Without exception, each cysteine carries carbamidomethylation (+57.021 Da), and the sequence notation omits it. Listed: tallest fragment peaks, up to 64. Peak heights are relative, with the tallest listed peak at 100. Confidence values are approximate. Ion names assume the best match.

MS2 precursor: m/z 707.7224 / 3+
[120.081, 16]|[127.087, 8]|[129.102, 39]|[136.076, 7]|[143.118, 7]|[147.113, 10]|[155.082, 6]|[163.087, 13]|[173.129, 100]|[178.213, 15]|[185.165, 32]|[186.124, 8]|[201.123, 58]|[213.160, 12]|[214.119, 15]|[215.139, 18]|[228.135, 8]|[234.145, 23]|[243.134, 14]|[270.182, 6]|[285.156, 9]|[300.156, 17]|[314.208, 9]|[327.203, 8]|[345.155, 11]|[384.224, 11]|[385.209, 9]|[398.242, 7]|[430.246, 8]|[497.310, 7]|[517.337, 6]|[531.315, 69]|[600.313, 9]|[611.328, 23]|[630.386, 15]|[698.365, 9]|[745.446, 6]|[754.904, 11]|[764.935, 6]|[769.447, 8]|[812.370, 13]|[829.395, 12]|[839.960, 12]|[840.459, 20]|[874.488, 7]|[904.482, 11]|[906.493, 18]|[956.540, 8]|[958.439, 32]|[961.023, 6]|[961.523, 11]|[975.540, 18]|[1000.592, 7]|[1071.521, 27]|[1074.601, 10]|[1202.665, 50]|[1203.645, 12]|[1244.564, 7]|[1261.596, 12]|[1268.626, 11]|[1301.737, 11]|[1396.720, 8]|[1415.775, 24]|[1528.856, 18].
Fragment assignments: 173.129 a2, 531.315 y5, 201.123 b2, 129.102 y1-H2O, 234.145 y2, 840.459 y15++ M+1, 906.493 y8, 300.156 int(LEG), 120.081 imm(F), 630.386 y6, 839.960 y15++, 754.904 y13++, 904.482 y16++, 961.523 y17++ M+1, 147.113 y1, 314.208 b3, 385.209 int(PSIS), 698.365 y12++, 961.023 y17++
Interpretation: SILEGLLKDVM(ox)FEVPSISK
Match probability: 99%
Alternative assignments: n/a
Precursor mass error: +0.7 ppm | Matched intensity: 44% | Residues the ladder does not order: S1-I2, G5-L6, K8-M11, F12-E13, P15-I17

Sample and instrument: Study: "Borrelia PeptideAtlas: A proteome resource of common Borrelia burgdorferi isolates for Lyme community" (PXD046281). The sample under study is from Borreliella burgdorferi.